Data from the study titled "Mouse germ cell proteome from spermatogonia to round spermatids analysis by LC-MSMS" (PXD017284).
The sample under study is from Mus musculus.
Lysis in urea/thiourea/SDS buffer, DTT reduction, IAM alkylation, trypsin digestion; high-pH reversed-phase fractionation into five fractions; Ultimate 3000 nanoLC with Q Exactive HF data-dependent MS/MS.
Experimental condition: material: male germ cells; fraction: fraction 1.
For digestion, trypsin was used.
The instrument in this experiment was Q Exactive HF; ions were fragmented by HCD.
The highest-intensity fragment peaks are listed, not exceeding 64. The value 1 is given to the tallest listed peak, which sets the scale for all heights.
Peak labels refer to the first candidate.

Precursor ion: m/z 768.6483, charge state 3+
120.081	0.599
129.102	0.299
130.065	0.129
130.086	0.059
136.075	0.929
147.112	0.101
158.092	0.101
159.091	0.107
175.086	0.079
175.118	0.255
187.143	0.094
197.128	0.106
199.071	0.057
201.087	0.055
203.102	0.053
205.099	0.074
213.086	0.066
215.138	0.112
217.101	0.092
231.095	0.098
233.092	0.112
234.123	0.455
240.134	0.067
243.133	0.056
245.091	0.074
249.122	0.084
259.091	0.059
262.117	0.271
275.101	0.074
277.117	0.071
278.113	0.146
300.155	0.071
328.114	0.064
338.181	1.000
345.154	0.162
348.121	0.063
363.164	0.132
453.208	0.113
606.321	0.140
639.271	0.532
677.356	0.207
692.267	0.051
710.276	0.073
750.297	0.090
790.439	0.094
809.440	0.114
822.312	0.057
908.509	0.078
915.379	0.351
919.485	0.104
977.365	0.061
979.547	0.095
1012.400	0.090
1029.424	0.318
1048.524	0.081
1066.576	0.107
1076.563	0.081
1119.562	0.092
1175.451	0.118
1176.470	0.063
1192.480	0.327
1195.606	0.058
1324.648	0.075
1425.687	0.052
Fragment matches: 120.081: F immonium; 136.075: Y immonium; 158.092: y1-NH3; 175.118: y1; 203.102: int(TE-CO); 213.086: int(TE-H2O); 231.095: int(TE); 234.123: a2; 245.091: b2-NH3; 249.122: int(FT); 262.117: b2; 277.117: int(FE); 278.113: int(YN); 338.181: y2; 345.154: b3-H2O; 348.121: int(TMD); 363.164: b3; 453.208: y3; 639.271: y5; 692.267: b6-H2O; 710.276: b6; 750.297: y6-H2O; 915.379: y7; 1012.400: y8-NH3; 1029.424: y8; 1175.451: y9-NH3; 1192.480: y9
Likeliest peptide: NFTMDTESSVYNFEGEDYR (99%)
Precursor error: -4.1 ppm
Share of listed intensity explained: 66%
Backbone bonds with an ion: 10 of 18
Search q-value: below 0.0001
From protein: SWI/SNF-related matrix-associated actin-dependent regulator of chromatin subfamily A member 5 (Smarca5, Q91ZW3)
Residues: 701-719
Precursor neutral mass: 2302.923 Da